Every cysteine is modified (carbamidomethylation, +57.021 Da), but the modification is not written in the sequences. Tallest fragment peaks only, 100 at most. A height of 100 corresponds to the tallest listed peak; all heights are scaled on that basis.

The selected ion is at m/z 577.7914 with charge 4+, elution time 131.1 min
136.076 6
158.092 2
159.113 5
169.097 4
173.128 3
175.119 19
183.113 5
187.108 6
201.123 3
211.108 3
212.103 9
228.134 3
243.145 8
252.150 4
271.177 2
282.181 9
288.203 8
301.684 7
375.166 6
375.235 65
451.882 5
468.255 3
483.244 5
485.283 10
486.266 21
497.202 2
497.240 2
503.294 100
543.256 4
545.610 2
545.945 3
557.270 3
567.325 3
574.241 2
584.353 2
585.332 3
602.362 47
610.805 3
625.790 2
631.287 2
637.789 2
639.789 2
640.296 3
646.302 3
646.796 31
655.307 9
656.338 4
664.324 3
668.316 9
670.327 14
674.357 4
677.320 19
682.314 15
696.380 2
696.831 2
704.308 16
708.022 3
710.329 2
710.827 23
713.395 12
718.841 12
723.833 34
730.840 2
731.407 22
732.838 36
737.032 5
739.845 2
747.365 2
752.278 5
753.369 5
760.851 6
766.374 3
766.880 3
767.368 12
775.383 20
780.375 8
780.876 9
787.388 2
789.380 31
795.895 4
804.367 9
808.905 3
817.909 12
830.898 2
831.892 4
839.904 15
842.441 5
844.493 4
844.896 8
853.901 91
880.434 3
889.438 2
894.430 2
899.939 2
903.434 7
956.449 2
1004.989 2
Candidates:
- VSLPNYPAIPSDATLEVQSLR with a calcium ion in place of two protons (+37.947 Da); the site is not settled | 90%
Peak identities: 136.08 [imm. Y], 158.09 [y1-17], 159.11 [a2], 169.10 [b2-18], 173.13 [int(SL-28)], 175.12 [y1], 183.11 [int(SL-18)], 187.11 [b2], 201.12 [int(SL)], 212.10 [int(PN)], 228.13 [int(VQ)], 243.15 [y4-18^2], 252.15 [y4^2], 271.18 [y2-17], 282.18 [b3-18], 288.20 [y2], 301.68 [y5^2], 375.17 [int(PNY)], 375.24 [y3], 485.28 [y4-18], 486.27 [y4-17], 503.29 [y4], 543.26 [int(PNYPA)], 584.35 [y5-18], 585.33 [y5-17], 602.36 [y5], 656.34 [b6-18], 668.32 [y12-18^2], 674.36 [b6], 677.32 [y12^2], 713.40 [y6-18], 731.41 [y6], 808.91 [y15-18^2], 817.91 [y15^2], 842.44 [b8], 844.49 [y7], 1004.99 [y18^2]

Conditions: The sample under study is from Homo sapiens. Sample conditions: material: intervertebral disc; extract: 4M guanidine hydrochloride extract, tryptic peptides; fraction: high pH reversed-phase fraction 2. The proteins were cleaved with trypsin. Spectra were acquired by HCD fragmentation; the instrument was Orbitrap Fusion Lumos.